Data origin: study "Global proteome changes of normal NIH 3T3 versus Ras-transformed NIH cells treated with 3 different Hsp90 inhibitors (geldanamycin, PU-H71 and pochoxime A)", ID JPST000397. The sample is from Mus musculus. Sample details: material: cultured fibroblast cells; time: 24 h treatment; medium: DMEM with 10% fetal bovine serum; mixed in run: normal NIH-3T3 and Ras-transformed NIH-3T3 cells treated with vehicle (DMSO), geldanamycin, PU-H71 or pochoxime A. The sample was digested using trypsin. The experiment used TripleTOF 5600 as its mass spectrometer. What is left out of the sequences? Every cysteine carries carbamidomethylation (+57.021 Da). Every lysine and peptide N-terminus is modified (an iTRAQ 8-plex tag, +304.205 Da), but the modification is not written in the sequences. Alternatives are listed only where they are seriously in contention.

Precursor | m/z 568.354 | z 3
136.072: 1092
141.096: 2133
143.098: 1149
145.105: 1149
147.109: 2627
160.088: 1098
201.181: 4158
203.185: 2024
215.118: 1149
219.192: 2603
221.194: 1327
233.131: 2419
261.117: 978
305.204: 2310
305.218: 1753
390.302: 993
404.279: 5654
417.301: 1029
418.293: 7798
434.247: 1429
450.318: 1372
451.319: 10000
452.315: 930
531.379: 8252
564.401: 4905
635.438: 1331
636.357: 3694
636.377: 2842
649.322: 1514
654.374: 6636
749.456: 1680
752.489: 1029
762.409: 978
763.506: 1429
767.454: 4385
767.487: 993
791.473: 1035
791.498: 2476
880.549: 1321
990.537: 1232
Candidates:
* VYSILASTLK (prob. 99%)
Modified residues: only the fixed ones
Theoretical neutral mass: 1702.0490 Da
Explained intensity: 38%
Bond coverage: 7 of 9
From protein: WD repeat-containing protein 1 (Wdr1, O88342)
Taxon: Mus musculus
Stretches of unproven order: Y2-S3, S7-T8
Ion assignments:
136.072: 1092 (?)
141.096: 2133 (?)
143.098: 1149 (?)
145.105: 1149 (?)
147.109: 2627 (?)
160.088: 1098 (?)
201.181: 4158 (?)
203.185: 2024 (?)
215.118: 1149 (?)
219.192: 2603 (?)
221.194: 1327 (?)
233.131: 2419 (?)
261.117: 978 (?)
305.204: 2310 (?)
305.218: 1753 (?)
390.302: 993 (?)
404.279: 5654 (b1)
417.301: 1029 (?)
418.293: 7798 (?)
434.247: 1429 (?)
450.318: 1372 (?)
451.319: 10000 (y1)
452.315: 930 (?)
531.379: 8252 (?)
564.401: 4905 (y2)
635.438: 1331 (?)
636.357: 3694 (b3-H2O)
636.377: 2842 (?)
649.322: 1514 (?)
654.374: 6636 (b3)
749.456: 1680 (b4-H2O)
752.489: 1029 (y4)
762.409: 978 (?)
763.506: 1429 (?)
767.454: 4385 (b4)
767.487: 993 (?)
791.473: 1035 (?)
791.498: 2476 (?)
880.549: 1321 (b5)
990.537: 1232 (?)